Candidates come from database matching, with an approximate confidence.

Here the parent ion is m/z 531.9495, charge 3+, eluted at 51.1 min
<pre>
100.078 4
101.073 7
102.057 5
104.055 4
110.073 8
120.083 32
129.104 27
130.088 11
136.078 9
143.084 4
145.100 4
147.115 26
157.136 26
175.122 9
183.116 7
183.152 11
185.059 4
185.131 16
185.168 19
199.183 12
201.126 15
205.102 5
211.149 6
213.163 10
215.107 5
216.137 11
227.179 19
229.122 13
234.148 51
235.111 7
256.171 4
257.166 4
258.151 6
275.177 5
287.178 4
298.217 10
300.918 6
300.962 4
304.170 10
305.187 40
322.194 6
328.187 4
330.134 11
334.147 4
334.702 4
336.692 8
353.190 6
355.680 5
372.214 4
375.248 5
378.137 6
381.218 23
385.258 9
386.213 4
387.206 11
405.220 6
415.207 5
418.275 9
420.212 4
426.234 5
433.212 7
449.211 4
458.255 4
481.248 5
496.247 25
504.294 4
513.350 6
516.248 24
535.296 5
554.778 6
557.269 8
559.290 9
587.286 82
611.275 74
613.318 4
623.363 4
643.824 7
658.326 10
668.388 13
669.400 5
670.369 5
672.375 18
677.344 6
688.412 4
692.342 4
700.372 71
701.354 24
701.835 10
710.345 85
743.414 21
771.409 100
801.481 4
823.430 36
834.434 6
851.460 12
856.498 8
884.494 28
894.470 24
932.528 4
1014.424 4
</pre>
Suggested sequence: TREEALALVDDFSK
Reliability: 99%
Mods: none
Error: +13.8 ppm
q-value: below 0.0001
Observed mass: 1592.827 Da
Stretches of unproven order: T1-E3
Identified fragments:
ion	m/z
imm(E)	102.057
imm(F)	120.083
y1-H2O	129.104
y1-NH3	130.088
y1	147.115
internal-AL-CO	157.136
internal-AL	185.131
internal-LV-CO	185.168
internal-LV	213.163
internal-VD	215.107
y2-H2O	216.137
y2	234.148
internal-FS	235.111
internal-ALA	256.171
internal-LAL	298.217
internal-EEA	330.134
y6^2	355.680
internal-DDF	378.137
y3	381.218
b7^2	386.213
b3	387.206
y4	496.247
b4	516.248
a5	559.290
b5	587.286
y5	611.275
a6	672.375
b6	700.372
y6	710.345
a7	743.414
b7	771.409
y7	823.430
a8	856.498
b8	884.494
y8	894.470

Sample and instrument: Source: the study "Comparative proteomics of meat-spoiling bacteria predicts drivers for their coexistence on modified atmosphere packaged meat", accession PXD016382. Sample details: material: bacterial cells; medium: meat simulation medium; time: exponential growth phase. enzyme=trypsin. Instrument = Q Exactive HF-X; fragmentation = HCD.